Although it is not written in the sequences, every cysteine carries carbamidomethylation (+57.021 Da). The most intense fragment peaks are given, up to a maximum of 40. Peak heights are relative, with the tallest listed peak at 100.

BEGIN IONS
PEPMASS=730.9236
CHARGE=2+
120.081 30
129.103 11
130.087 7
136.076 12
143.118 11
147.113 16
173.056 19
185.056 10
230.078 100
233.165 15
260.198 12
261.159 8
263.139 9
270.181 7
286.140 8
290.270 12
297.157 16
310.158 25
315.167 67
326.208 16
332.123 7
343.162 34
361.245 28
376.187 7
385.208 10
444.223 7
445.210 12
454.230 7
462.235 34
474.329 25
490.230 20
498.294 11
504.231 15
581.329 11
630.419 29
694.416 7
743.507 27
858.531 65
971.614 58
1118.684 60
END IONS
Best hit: N[Deamidated]GGLFIDLGVLTLK
Certainty: 0.98
Could also be: none
Molecular formula: C68H113N15O20 | Error: +2.7 ppm | Intensity explained: 79% | Bonds covered: 11 of 13 | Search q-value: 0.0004 | Source protein: Uncharacterized protein (SMACR_03939, A0A8S9A350) | Residues: 423-436
Assignments: imm F = 120.08, y1-H2O = 129.10, y1-NH3 = 130.09, y1 = 147.11, b2 = 173.06, b3 = 230.08, internal-LF-CO = 233.17, y2 = 260.20, internal-LF = 261.16, internal-LGV = 270.18, internal-DLG = 286.14, a4 = 315.17, b4 = 343.16, y3 = 361.25, internal-FID = 376.19, internal-DLGV = 385.21, a5 = 462.24, y4 = 474.33, b5 = 490.23, y6 = 630.42, y7 = 743.51, y8 = 858.53, y9 = 971.61, y10 = 1118.68

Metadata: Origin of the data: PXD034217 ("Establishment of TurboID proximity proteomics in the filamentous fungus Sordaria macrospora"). Sample source (organism): Sordaria macrospora. The study establishes TurboID-based proximity labeling (BioID) in the filamentous fungus Sordaria macrospora, using the STRIPAK complex interactor SCI1 as bait. Four biological replicates of a deletion strain complemented with SCI1-TurboID and four of a control strain expressing free TurboID were biotin-boosted, and biotinylated proteins were affinity-enriched and quantified label-free. Experimental condition: material: mycelium; medium: Sordaria Westergaard's medium with 50 nM biotin and 40 mg/L arginine; time: 4 days growth; treatment: biotin boost 10 µM, 30 min; extract: biotin affinity purification (Strep-Tactin). Proteolysis: trypsin. Spectra from Q Exactive HF. Multiply charged fragments may be listed at their singly charged m/z, since the data were charge-deconvoluted.